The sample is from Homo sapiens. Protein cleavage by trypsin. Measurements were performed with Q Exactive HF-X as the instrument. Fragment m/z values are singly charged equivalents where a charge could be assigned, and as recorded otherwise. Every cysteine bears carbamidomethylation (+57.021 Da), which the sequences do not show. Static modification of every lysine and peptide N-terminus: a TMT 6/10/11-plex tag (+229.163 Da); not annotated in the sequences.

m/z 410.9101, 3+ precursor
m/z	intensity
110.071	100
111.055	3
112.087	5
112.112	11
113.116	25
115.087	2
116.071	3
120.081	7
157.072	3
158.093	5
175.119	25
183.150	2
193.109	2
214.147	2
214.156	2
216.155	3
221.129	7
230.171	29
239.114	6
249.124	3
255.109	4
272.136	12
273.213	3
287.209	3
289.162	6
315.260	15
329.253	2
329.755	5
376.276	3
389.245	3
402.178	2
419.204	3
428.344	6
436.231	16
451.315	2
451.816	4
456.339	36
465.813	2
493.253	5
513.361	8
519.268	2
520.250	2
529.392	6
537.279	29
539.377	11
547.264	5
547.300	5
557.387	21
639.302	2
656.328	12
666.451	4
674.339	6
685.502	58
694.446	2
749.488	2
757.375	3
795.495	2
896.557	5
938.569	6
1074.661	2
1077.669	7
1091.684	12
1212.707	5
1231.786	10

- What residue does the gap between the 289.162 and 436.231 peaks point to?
  For a gap of 147.069, the match is phenylalanine (F), with residue mass 147.068.

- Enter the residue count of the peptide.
  Residue count: 8.

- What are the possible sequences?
  LLTHTFNR (confidence 0.99)

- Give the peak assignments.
  imm(H) = 110.071, imm(R-NH3) = 112.087, imm(F) = 120.081, y1-NH3+ = 158.093, y1+ = 175.119, int TF-CO = 221.129, whole tag = 230.171, int TH = 239.114, int TF = 249.124, y2-NH3+ = 272.136, y2+ = 289.162, a1+ = 315.260, b5-H2O++ = 389.245, y3-NH3+ = 419.204, a2+ = 428.344, y3+ = 436.231, b2+ = 456.339, y4-H2O+ = 519.268, y4-NH3+ = 520.250, a3+ = 529.392, y4+ = 537.279, b3-H2O+ = 539.377, b3+ = 557.387, y5-H2O+ = 656.328, a4+ = 666.451, y5+ = 674.339, b4+ = 694.446, y6-H2O+ = 757.375, b5+ = 795.495

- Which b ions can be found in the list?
  b2, b3, b4 and b5.

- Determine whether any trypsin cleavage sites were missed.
  No.

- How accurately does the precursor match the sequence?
  The calculated m/z comes out at 410.9101, for an error of +0.1 ppm.